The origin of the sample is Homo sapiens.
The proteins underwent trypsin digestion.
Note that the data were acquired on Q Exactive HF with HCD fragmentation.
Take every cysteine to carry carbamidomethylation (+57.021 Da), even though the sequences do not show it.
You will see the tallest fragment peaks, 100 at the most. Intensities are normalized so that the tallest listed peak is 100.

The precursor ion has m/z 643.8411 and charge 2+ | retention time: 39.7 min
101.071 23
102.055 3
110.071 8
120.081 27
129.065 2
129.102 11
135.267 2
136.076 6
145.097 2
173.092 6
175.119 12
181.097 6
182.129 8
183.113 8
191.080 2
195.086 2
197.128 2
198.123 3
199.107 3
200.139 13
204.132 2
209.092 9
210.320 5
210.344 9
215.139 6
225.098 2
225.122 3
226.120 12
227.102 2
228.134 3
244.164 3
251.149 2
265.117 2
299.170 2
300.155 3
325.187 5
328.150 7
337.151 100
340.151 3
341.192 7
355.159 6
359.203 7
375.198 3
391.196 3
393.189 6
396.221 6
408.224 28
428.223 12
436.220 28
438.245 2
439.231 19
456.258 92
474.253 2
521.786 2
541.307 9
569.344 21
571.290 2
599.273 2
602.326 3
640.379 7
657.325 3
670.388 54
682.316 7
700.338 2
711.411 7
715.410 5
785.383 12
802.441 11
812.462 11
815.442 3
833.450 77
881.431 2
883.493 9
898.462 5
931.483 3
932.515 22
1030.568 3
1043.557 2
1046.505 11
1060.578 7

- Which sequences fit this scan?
    EPQVYTLPPSR (prob. 0.99)

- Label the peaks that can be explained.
  b3-H2O = 337.151, y4 = 456.258, y7 = 833.450, y6 = 670.388, b4-H2O = 436.220, y7-H2O++ = 408.224, imm Q = 101.071, y8 = 932.515, y5 = 569.344, y4-NH3 = 439.231, internal QV-CO = 200.139, y1 = 175.119, internal PQ = 226.120, b2-H2O = 209.092, y9 = 1060.578, y3-H2O = 341.192, y3 = 359.203, internal TL = 215.139, b3 = 355.159, imm Y = 136.076, internal PQV = 325.187, internal QV = 228.134, y7-H2O = 815.442, a1 = 102.055, a2 = 199.107, internal QVY = 391.196, internal PQ-CO = 198.123, b6-H2O = 700.338, internal TL-H2O = 197.128, b2 = 227.102, y9-NH3 = 1043.557, internal YT = 265.117, y4-H2O = 438.245, y9-H2O++ = 521.786

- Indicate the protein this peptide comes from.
  Immunoglobulin gamma-1 heavy chain (P0DOX5), residues 347 to 357 (other genes whose proteins hold it: 3).

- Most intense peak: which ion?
  The peak at m/z 337.151 comes from b3-H2O, that is, the first 3 residues (EPQ), charge 1+ after loss of water.

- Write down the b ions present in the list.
  b2 and b3.

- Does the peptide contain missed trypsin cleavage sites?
  No.